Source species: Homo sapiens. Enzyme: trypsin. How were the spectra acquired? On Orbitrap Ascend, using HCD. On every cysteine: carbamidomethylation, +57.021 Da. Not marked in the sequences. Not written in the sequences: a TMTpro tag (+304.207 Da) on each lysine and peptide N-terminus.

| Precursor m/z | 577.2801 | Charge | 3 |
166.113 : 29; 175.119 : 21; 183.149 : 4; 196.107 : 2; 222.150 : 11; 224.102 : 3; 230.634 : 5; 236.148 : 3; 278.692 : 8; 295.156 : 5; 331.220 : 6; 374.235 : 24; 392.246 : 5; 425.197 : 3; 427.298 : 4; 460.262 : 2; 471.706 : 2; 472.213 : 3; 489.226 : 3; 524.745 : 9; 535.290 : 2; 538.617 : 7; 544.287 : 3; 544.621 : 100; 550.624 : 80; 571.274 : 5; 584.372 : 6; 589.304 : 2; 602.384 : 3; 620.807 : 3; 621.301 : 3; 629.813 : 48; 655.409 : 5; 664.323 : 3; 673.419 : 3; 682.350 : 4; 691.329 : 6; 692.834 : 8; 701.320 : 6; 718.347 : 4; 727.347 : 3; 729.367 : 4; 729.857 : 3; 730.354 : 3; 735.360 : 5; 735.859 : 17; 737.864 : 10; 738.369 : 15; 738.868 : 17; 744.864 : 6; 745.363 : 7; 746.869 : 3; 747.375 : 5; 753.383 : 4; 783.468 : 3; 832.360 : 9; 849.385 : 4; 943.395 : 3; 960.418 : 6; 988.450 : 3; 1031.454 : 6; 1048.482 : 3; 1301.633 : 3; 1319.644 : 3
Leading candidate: S(+79.97)PLAQMEEERR
Match confidence: almost certain
Not ruled out: none
Modified residues: phosphorylation on S1
Theoretical neutral mass: 1728.8191 Da
Precursor error: -0.3 ppm
Intensity explained: 52%
Bond coverage: 9 of 10
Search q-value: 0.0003
Organism: Homo sapiens
Measured neutral mass: 1728.818 Da
Annotated peaks:
- 544.621: parent-98^3+
- 629.813: y10^2+
- 166.113: y2^2+
- 175.119: y1
- 832.360: y6-17
- 524.745: y8^2+
- 584.372: b3-98
- 960.418: y7-17
- 1031.454: y8-17
- 701.320: y5-17
- 331.220: y2
- 230.634: y3^2+
- 295.156: y4^2+
- 571.274: parent-18^3+
- 655.409: b4-98
- 729.367: b10-98^2+
- 849.385: y6
- 753.383: b4
- 718.347: y5
- 682.350: b3
- 1301.633: b9-98
- 620.807: y10-18^2+
- 489.226: y7^2+
- 425.197: y6^2+
- 783.468: b5-98
- 621.301: y10-17^2+
- 1048.482: y8
- 472.213: b1
- 589.304: y4
- 460.262: y3